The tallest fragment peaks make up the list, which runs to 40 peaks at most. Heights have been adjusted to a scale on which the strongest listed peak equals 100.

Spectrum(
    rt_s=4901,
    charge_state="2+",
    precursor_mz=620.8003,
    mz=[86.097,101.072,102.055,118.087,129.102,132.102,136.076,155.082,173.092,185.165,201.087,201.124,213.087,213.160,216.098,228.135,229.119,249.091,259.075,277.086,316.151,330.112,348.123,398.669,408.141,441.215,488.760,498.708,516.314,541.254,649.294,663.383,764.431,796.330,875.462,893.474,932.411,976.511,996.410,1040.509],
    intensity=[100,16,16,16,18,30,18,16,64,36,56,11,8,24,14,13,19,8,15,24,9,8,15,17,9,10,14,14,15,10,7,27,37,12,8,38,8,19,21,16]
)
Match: AEM[Oxidation]ETFRDIL
How sure: very high
Alternative assignments: none
Elemental formula: C53H85N13O19S | Intensity explained: 68% | Cleavages seen: 7 of 9 | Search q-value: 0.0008 | Protein match: Ceramide transfer protein (CERT1, Q9Y5P4) | Protein's organism: Homo sapiens | Residues the ladder does not order: A1-E2, R7-D8
Fragment ions: 86.097 [immonium L/I], 102.055 [immonium E], 132.102 [y1], 173.092 [a2], 201.087 [b2], 201.124 [int DI-CO], 229.119 [int DI], 249.091 [int EM[Oxidation]-CO], 259.075 [int EM[Oxidation]-H2O], 277.086 [int EM[Oxidation]], 330.112 [b3-H2O], 348.123 [b3], 498.708 [b8++], 516.314 [y4], 663.383 [y5], 764.431 [y6], 875.462 [y7-H2O], 893.474 [y7], 932.411 [b8-CH4SO], 976.511 [y8-CH4SO], 996.410 [b8], 1040.509 [y8]

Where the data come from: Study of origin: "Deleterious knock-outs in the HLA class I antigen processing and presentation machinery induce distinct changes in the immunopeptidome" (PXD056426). Sample: Homo sapiens. Recorded for this sample: strain: HAP1; material: cultured cells; extract: HLA class I immunopeptides (W6/32 immunoprecipitation). The experiment did not involve protease digestion of the sample. MS2 spectra: HCD, acquired on Q Exactive HF.